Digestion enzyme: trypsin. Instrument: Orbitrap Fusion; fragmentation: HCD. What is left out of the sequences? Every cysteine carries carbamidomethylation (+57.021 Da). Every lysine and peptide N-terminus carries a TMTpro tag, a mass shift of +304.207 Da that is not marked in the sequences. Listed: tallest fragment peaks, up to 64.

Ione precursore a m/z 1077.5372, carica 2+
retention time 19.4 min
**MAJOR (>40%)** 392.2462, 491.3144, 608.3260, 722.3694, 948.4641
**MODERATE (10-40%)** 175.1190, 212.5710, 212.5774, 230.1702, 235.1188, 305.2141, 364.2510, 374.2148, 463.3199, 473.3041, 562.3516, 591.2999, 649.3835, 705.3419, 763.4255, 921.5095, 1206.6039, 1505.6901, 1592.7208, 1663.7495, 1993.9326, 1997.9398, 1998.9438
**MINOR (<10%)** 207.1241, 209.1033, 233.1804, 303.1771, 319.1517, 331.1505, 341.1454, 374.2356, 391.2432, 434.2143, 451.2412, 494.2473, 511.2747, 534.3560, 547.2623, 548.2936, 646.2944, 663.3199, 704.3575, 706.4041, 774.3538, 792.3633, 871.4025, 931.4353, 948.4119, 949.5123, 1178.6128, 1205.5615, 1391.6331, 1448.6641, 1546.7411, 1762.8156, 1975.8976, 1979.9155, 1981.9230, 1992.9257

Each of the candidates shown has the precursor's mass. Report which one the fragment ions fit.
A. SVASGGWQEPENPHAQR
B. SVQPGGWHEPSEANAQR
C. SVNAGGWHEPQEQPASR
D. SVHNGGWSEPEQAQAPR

A.

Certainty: secure, 99%
Labelled peaks: 175.1190 (y1), 303.1771 (y2), 374.2148 (y3), 511.2747 (y4), 608.3260 (y5), 722.3694 (y6), 948.4641 (y8), 1205.5615 (y10), 1391.6331 (y11), 1448.6641 (y12), 1505.6901 (y13), 1592.7208 (y14), 1663.7495 (y15), 1762.8156 (y16), 392.2462 (b1), 491.3144 (b2), 562.3516 (b3), 649.3835 (b4), 706.4041 (b5), 763.4255 (b6), 949.5123 (b7), 1206.6039 (b9), 1546.7411 (b12), 494.2473 (y4-NH3), 591.2999 (y5-NH3), 705.3419 (y6-NH3), 931.4353 (y8-NH3), 473.3041 (b2-H2O), 364.2510 (a1), 463.3199 (a2), 534.3560 (a3), 921.5095 (a7), 1178.6128 (a9), 207.1241 (PH-CO internal), 209.1033 (HA internal), 235.1188 (PH internal), 341.1454 (PEN internal), 434.2143 (PHAQ internal), 646.2944 (PENPHA internal), 305.2141 (cleaved tag)